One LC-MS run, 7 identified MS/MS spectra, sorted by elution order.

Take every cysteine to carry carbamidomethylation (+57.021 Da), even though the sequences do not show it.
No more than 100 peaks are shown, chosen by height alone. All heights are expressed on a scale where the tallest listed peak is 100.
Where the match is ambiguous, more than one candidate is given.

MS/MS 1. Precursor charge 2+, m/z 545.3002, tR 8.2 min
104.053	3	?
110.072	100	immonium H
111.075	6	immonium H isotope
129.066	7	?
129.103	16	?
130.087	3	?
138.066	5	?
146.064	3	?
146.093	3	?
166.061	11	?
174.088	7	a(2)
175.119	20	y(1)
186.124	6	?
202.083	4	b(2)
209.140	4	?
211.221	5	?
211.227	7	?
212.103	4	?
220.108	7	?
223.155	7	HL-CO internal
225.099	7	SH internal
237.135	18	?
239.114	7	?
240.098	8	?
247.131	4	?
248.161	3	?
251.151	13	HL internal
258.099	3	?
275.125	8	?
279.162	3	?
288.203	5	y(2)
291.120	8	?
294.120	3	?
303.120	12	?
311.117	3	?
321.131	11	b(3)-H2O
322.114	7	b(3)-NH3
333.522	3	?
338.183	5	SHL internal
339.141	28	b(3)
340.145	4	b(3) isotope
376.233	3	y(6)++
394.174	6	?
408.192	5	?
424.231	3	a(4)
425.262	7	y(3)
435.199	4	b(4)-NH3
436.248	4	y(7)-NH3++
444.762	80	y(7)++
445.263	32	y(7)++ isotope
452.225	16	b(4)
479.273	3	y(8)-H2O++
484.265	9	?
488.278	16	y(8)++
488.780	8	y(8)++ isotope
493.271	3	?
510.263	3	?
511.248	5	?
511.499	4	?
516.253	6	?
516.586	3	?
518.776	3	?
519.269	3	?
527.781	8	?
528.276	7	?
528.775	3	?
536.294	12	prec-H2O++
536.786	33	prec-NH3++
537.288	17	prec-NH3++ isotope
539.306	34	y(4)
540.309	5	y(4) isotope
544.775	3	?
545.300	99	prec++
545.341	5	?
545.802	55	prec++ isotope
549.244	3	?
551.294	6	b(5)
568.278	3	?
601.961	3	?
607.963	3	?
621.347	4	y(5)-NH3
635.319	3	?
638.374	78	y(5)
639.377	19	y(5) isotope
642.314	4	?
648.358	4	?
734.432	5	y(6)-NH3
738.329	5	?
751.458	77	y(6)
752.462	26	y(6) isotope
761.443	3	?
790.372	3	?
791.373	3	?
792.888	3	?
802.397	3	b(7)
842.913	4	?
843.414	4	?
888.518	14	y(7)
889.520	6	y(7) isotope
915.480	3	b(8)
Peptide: NSHLVNHLR
Posterior probability: 0.99
Cleavages seen: 8 of 8; Taxon: Homo sapiens; Stretches of unproven order: none

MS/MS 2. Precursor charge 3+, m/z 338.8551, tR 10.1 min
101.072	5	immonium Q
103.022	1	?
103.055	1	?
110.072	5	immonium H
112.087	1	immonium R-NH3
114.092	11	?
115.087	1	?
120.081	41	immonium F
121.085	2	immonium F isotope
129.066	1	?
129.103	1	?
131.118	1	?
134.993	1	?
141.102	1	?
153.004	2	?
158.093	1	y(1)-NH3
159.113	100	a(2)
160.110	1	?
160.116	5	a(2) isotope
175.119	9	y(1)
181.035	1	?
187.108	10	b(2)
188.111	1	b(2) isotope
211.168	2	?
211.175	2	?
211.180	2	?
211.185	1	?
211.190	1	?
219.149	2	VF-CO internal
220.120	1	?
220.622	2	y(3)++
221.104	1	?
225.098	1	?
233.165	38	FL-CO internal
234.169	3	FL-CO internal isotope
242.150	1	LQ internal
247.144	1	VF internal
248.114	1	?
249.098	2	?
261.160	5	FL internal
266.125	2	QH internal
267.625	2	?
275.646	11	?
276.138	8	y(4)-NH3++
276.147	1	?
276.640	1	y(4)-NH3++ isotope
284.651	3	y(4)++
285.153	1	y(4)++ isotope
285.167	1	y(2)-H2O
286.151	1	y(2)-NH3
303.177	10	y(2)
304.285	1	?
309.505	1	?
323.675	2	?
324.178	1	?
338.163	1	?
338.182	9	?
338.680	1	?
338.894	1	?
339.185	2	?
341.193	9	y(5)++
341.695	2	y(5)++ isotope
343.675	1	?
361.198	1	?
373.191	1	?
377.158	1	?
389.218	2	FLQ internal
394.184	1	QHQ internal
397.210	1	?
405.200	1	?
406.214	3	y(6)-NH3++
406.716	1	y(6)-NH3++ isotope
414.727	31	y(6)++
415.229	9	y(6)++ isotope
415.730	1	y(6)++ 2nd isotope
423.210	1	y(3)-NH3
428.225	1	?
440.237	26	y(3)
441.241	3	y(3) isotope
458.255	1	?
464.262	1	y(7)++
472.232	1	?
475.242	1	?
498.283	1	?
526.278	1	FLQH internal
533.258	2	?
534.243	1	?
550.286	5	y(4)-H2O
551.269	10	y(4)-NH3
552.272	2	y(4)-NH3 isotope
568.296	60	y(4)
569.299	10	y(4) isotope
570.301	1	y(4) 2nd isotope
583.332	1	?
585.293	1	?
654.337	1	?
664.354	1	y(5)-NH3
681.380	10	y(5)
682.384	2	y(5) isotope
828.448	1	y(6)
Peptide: SVFLQHQR
Posterior probability: 0.95
Cleavages seen: 7 of 7; Stretches of unproven order: none

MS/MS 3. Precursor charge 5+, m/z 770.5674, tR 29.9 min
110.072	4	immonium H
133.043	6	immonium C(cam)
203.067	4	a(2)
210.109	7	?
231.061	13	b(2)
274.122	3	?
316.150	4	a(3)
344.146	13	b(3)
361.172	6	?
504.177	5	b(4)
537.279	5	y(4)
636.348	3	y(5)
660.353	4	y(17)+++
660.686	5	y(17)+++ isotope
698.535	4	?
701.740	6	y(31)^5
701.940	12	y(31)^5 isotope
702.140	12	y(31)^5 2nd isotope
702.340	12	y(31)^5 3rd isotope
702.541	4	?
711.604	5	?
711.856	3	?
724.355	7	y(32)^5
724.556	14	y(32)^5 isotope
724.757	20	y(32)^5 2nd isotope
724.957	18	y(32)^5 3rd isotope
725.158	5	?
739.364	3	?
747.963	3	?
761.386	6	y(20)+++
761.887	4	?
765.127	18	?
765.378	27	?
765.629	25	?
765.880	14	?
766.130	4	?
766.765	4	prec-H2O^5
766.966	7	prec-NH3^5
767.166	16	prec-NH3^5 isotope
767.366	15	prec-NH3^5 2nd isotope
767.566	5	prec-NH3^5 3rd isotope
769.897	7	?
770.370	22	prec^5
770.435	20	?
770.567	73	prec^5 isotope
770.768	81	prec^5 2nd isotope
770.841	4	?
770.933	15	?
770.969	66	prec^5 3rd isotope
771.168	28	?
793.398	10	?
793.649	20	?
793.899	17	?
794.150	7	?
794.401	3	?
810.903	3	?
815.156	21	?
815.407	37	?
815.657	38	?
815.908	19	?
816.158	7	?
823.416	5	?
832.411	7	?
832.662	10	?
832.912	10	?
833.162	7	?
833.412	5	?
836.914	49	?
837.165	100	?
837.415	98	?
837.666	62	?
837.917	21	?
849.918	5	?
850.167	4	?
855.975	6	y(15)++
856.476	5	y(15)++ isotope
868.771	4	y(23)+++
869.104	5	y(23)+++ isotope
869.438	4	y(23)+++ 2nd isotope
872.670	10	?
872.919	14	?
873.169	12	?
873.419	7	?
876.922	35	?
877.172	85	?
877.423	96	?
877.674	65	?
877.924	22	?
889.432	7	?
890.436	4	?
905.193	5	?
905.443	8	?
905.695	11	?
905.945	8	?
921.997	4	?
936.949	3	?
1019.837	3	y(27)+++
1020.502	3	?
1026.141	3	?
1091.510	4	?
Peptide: DDLCSSLSQTHHGQSTDHMAVSRPSVIQHVQSFR picked at isotope +1
Posterior probability: 0.85
Cleavages seen: 10 of 33; Taxon: Homo sapiens; Stretches of unproven order: S5-L7, S8-H11, H12-Q14, S15-D17, H18-M19, A20-H29, Q31-R34

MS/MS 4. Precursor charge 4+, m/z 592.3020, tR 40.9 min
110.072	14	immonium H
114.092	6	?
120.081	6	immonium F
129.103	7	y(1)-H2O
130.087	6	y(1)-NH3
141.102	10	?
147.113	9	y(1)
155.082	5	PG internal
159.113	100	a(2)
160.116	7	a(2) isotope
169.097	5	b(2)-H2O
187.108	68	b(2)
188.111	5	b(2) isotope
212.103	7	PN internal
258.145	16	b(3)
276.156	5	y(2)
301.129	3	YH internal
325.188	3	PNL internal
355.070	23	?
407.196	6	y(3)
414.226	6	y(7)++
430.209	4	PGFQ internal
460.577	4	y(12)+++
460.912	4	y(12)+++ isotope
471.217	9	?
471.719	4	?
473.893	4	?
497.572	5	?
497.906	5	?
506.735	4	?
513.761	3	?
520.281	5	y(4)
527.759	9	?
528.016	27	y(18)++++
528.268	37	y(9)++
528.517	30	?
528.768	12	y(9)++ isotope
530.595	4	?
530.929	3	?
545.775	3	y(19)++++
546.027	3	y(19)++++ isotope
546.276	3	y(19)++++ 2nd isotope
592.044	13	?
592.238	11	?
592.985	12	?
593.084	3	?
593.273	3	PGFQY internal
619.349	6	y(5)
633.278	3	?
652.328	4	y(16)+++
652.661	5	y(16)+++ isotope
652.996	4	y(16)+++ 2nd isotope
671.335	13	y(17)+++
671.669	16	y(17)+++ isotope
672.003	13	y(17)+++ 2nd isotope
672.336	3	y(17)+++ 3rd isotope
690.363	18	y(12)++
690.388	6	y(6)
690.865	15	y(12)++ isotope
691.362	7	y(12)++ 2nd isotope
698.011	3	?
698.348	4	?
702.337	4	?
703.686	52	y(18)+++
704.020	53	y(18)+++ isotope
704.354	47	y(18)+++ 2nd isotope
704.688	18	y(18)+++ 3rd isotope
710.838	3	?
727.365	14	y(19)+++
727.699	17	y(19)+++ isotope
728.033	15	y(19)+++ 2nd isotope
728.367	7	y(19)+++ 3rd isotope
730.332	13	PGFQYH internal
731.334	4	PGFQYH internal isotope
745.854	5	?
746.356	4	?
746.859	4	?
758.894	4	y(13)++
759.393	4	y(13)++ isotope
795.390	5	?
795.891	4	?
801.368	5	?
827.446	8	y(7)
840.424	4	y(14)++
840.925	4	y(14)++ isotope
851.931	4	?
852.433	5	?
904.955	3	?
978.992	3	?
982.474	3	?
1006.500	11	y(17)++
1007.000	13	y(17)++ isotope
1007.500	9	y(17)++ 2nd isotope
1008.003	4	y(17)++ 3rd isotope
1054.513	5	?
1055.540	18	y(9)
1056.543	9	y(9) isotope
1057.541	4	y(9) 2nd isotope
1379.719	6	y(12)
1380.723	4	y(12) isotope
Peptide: SVAPGFQYHPNLPMHAVIMEK
Posterior probability: 0.99
Cleavages seen: 15 of 20; Taxon: Homo sapiens; Stretches of unproven order: S1-V2, F6-Q7, P10-L12, P13-M14

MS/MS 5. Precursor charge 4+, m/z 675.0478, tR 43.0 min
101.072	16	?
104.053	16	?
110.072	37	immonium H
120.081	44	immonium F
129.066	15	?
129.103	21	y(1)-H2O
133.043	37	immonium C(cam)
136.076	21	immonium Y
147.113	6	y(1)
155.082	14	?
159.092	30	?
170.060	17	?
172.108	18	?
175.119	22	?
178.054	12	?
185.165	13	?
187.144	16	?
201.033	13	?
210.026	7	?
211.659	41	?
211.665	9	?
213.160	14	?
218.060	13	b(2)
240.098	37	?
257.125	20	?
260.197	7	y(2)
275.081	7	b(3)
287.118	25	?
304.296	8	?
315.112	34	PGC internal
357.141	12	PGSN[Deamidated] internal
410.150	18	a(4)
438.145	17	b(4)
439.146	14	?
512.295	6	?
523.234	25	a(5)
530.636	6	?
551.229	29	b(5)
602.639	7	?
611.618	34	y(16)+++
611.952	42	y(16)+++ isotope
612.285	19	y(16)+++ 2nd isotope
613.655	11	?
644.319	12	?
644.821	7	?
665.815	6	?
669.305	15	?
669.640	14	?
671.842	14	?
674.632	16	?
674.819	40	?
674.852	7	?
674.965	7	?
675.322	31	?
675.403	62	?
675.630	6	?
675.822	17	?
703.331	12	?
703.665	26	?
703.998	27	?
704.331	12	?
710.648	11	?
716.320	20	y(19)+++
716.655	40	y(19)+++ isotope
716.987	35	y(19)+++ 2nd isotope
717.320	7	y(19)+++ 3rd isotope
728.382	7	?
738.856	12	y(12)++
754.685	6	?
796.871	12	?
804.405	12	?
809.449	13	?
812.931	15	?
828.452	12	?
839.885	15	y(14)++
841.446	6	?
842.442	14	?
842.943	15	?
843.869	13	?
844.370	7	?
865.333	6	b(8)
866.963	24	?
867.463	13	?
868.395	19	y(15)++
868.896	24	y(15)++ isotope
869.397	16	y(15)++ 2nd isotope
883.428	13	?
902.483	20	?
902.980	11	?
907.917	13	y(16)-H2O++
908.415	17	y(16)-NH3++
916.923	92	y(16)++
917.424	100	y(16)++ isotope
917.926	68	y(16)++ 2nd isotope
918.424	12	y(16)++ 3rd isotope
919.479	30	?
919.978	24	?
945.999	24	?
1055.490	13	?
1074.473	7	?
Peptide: GCGYLPGCPGSN[Deamidated]GFHNNDTFHFLK
Posterior probability: 0.99
Cleavages seen: 10 of 23; Taxon: Homo sapiens; Stretches of unproven order: G1-C2, P6-C8, S11-N12, G13-F22

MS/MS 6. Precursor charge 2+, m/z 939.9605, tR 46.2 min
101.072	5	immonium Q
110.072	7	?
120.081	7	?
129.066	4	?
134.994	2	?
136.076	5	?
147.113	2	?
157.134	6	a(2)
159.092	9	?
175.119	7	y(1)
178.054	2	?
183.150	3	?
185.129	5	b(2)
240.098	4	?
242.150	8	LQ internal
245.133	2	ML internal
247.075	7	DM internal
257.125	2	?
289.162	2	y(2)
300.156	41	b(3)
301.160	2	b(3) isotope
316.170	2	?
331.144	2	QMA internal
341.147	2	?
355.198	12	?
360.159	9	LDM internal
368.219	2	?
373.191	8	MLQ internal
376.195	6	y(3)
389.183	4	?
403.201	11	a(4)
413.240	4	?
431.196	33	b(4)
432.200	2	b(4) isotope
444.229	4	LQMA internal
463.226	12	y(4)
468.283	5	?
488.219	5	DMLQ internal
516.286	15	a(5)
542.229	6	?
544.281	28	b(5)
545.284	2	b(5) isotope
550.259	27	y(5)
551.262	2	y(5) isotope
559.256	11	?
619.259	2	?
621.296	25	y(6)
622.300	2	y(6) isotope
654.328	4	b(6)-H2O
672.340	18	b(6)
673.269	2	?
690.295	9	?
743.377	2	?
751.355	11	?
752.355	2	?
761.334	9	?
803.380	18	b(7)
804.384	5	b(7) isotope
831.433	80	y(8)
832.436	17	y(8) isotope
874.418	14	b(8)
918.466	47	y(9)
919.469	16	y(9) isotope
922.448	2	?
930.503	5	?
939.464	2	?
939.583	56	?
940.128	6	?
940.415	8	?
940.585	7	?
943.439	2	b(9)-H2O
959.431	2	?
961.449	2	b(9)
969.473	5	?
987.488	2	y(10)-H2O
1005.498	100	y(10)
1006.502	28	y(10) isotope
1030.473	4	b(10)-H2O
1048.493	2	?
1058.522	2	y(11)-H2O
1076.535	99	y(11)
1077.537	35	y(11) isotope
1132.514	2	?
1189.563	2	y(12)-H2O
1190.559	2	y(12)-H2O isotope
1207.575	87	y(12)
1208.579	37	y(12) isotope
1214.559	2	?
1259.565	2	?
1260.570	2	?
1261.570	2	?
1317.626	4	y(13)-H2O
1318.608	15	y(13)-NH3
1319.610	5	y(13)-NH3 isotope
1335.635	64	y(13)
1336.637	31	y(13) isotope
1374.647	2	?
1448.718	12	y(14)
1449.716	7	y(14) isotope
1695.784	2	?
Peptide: ALDMLQMASSPIASSSNR
Posterior probability: 0.99
Cleavages seen: 15 of 17; Taxon: Homo sapiens; Stretches of unproven order: A1-L2, P11-I12

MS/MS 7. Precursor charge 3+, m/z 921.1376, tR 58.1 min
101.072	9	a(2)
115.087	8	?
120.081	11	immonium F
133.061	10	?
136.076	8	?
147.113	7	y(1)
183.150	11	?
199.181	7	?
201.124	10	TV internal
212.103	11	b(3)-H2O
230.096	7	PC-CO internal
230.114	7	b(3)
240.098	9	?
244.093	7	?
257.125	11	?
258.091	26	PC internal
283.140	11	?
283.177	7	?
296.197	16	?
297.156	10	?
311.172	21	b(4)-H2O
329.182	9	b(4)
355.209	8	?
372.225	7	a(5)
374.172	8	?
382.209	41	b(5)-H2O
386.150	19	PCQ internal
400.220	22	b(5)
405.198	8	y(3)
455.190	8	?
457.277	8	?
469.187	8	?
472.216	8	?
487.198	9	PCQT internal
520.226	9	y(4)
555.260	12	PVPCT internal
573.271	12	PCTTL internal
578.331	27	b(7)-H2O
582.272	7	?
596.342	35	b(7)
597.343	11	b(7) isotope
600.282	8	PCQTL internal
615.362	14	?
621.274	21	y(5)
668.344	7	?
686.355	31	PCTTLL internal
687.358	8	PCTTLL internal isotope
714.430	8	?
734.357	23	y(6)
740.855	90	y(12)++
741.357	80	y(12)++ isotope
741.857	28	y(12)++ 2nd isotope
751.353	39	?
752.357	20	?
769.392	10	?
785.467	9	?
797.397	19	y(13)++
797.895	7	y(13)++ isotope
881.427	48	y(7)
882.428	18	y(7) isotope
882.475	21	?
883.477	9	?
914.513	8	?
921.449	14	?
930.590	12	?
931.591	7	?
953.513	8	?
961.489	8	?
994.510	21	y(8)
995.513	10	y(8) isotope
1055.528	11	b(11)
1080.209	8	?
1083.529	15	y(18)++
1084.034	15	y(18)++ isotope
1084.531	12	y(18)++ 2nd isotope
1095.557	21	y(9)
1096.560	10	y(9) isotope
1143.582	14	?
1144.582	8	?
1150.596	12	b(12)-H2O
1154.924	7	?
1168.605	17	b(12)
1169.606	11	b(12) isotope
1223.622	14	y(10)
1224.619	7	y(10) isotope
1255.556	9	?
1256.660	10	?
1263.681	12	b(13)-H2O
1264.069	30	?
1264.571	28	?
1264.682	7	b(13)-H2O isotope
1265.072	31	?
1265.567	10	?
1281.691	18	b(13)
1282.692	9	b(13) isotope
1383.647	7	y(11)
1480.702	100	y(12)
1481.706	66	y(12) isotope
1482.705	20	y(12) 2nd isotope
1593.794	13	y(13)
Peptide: AGTVAPVPCTTLLPCQTLFLTDEEK
Posterior probability: 0.99
Cleavages seen: 17 of 24; Taxon: Homo sapiens; Stretches of unproven order: A1-T3, P6-V7, P8-T11

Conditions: This one is from Homo sapiens. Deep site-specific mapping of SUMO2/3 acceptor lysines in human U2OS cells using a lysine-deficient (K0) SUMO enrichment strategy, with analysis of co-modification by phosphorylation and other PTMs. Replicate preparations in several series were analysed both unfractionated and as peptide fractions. The sample: strain: U2OS; material: cells; method: Q Exactive HF; fraction: F5. Digestion protease: trypsin. Spectra were acquired by HCD fragmentation.